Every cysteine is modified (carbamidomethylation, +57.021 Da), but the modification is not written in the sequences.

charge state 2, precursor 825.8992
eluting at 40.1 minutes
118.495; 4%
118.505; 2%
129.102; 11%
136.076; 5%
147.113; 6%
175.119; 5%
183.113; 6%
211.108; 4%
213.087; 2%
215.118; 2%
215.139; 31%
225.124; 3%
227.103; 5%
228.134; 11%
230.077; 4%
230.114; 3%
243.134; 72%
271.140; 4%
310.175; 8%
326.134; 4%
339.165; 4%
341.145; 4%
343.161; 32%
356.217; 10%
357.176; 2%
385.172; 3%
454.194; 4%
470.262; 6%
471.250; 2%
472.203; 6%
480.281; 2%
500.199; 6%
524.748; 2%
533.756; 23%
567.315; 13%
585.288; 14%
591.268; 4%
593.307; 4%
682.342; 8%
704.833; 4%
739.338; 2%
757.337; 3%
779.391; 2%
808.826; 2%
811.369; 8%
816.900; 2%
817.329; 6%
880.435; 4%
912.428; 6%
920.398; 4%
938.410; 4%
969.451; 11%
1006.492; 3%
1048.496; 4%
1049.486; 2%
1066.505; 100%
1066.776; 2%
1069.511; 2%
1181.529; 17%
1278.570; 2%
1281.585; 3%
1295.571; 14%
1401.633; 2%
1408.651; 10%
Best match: LELNDPGTEDSGLYK, confident
PTMs: none | Calculated mass: 1649.7784 Da | Matched intensity: 82% | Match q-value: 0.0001 | From protein: non-specific serine/threonine protein kinase (PSYICH_LOCUS4557, A0A9P0CR31) | Location: 607-621 | Measured neutral mass: 1649.784 Da
Identified fragments: 1066.505 y10; 243.134 b2; 343.161 int(LND); 215.139 a2; 533.756 y10 2+; 1181.529 y11; 1295.571 y12; 585.288 b5; 567.315 y5; 228.134 int(LN); 129.102 y1-H2O; 969.451 b9; 1408.651 y13; 356.217 b3; 310.175 y2; 682.342 b6; 472.203 int(ELND); 147.113 y1; 500.199 int(PGTED); 912.428 y8; 470.262 b4; 136.076 imm Y; 230.077 int(ND); 591.268 y11 2+; 1048.496 y10-H2O; 704.833 y13 2+; 339.165 int(ELN-H2O); 225.124 b2-H2O; 385.172 int(PGTE); 480.281 y4; 524.748 y10-H2O 2+; 357.176 int(ELN); 213.087 int(DP); 1049.486 y10-NH3

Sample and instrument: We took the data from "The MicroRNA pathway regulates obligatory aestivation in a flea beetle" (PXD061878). The material is from Psylliodes chrysocephalus. Digestion enzyme: trypsin. Fragmentation by HCD; spectra measured on Q Exactive.